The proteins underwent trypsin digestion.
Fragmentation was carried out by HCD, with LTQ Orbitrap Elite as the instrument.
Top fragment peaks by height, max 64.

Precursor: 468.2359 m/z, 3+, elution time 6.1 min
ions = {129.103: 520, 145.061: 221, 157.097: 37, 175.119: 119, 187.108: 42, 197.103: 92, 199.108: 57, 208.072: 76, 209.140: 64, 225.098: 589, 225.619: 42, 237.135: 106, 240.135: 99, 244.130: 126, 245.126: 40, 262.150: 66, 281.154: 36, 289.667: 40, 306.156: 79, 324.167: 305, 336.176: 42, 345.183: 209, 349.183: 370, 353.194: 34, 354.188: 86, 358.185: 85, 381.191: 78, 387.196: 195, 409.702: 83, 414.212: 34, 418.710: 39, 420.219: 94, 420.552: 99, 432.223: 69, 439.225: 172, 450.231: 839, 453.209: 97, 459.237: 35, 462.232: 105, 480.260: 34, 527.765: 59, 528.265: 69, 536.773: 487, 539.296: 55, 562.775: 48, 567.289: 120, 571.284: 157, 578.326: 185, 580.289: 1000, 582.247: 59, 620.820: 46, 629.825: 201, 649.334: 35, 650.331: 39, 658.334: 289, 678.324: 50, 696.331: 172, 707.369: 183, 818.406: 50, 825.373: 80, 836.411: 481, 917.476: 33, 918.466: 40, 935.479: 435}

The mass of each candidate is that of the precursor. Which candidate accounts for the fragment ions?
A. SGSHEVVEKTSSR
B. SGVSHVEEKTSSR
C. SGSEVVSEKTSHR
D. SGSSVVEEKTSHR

SGVSHVEEKTSSR, labeled B. b and y ions that find a matching peak: 16 for A, 23 for B, 4 for C and 4 for D.

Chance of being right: 0.99
Marked peaks:
int(GV-CO): 129.103
b2: 145.061
int(GV): 157.097
y1: 175.119
int(VS): 187.108
int(SH-CO): 197.103
int(HV-CO): 209.140
int(SH): 225.098
y4(2+): 225.619
int(HV): 237.135
b3: 244.130
y2-NH3: 245.126
y2: 262.150
y5-NH3(2+): 281.154
y5(2+): 289.667
int(VSH-H2O): 306.156
int(VSH): 324.167
y6-H2O(2+): 345.183
y3: 349.183
y6(2+): 354.188
int(GVSH): 381.191
y10(3+): 387.196
y7-H2O(2+): 409.702
y7(2+): 418.710
y11(3+): 420.219
y11(3+) M+1: 420.552
y4-H2O: 432.223
y12(3+): 439.225
y4: 450.231
int(SHVE): 453.209
y8-H2O(2+): 459.237
p-H2O(3+): 462.232
b10(2+): 527.765
y9-NH3(2+): 528.265
y9(2+): 536.773
a6: 539.296
b6: 567.289
b11(2+): 571.284
y5: 578.326
y10(2+): 580.289
y11-H2O(2+): 620.820
y11(2+): 629.825
y12-H2O(2+): 649.334
y12(2+): 658.334
b7-H2O: 678.324
b7: 696.331
y6: 707.369
y7-H2O: 818.406
b8: 825.373
y7: 836.411
y8-H2O: 917.476
y8: 935.479